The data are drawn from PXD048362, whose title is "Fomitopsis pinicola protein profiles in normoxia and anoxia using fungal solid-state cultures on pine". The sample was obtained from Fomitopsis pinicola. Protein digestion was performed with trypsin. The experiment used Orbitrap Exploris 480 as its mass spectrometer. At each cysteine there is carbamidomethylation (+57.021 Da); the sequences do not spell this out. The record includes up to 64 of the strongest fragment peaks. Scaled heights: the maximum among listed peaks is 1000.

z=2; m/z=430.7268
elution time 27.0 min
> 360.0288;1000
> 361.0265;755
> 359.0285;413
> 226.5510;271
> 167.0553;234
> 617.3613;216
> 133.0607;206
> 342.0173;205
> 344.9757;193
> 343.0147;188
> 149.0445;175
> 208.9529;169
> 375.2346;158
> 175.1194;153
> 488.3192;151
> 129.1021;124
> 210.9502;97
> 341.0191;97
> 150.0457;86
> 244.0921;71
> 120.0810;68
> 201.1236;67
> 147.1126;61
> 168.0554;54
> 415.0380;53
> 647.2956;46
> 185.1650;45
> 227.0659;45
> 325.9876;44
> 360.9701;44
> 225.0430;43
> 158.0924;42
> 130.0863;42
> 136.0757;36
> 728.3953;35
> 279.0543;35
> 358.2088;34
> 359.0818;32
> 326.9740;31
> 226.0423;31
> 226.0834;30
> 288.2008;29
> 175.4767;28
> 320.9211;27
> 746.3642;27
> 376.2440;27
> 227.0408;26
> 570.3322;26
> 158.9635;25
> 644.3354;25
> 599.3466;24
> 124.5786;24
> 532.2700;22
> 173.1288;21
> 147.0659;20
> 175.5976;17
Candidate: DQEISIR
Confidence in the match: near certain, 99%
Mods: none
Formula: C35H61N11O14
Bond coverage: 5 of 6
Neutral mass: 859.439 Da
Order taken from the database: D1-Q2
Marked peaks: 158.0924 [y1-NH3]; 175.1194 [y1]; 226.0834 [b2-H2O]; 227.0659 [b2-NH3]; 244.0921 [b2]; 288.2008 [y2]; 358.2088 [y3-NH3]; 375.2346 [y3]; 488.3192 [y4]; 599.3466 [y5-H2O]; 617.3613 [y5]; 728.3953 [y6-NH3]